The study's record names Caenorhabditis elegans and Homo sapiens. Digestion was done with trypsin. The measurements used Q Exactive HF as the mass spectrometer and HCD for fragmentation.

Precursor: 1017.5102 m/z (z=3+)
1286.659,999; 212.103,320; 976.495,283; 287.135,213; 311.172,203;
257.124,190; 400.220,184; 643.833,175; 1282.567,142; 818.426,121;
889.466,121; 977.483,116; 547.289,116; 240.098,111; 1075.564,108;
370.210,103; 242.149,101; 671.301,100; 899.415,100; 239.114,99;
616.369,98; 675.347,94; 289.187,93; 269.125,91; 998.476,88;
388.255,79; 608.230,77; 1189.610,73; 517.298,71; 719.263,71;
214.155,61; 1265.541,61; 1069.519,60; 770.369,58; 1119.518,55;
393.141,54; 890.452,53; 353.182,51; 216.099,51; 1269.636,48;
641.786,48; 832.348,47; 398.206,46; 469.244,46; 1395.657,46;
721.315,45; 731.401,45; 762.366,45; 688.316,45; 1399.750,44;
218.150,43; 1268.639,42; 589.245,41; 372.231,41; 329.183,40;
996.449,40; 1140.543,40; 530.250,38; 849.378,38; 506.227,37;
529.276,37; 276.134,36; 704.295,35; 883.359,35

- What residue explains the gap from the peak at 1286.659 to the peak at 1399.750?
  gap=113.091; residue=leucine or isoleucine (L/I); residue mass=113.084

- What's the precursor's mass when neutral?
  3049.509 Da. Working: subtract the proton mass 1.00728 from the m/z, then multiply by 3.

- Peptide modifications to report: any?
  No, nothing to report.

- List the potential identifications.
  ASQLFQSQDNYIQQIPNVSASDVEVAAK
Assignment confidence: 0.99

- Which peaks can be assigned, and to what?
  {"212.10": "internal PN", "214.16": "internal QL-CO", "216.10": "internal SQ", "218.15": "y2", "242.15": "internal QL", "257.12": "internal QQ", "269.13": "b3-H2O", "276.13": "internal FQ", "287.14": "b3", "289.19": "y3", "311.17": "internal PNV", "329.18": "internal SQL", "370.21": "internal IQQ", "388.26": "y4", "393.14": "internal DNY", "398.21": "internal PNVS", "400.22": "b4", "469.24": "internal PNVSA", "506.23": "internal DNYI", "517.30": "y5", "529.28": "b5-H2O", "547.29": "b5", "616.37": "y6", "643.83": "y13++", "675.35": "b6", "731.40": "y7", "818.43": "y8", "889.47": "y9", "976.50": "y10", "1075.56": "y11", "1119.52": "b10", "1189.61": "y12", "1265.54": "b11-NH3", "1268.64": "y13-H2O", "1269.64": "y13-NH3", "1282.57": "b11", "1286.66": "y13", "1395.66": "b12", "1399.75": "y14"}

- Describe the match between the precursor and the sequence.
  Computed m/z 1017.5070, giving +3.1 ppm error.

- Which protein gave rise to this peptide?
  Peptidase M16 N-terminal domain-containing protein (ucr-2.2, Q22370, Caenorhabditis elegans), residues 372 to 399.

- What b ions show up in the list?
  b3, b4, b5, b6, b10, b11 and b12.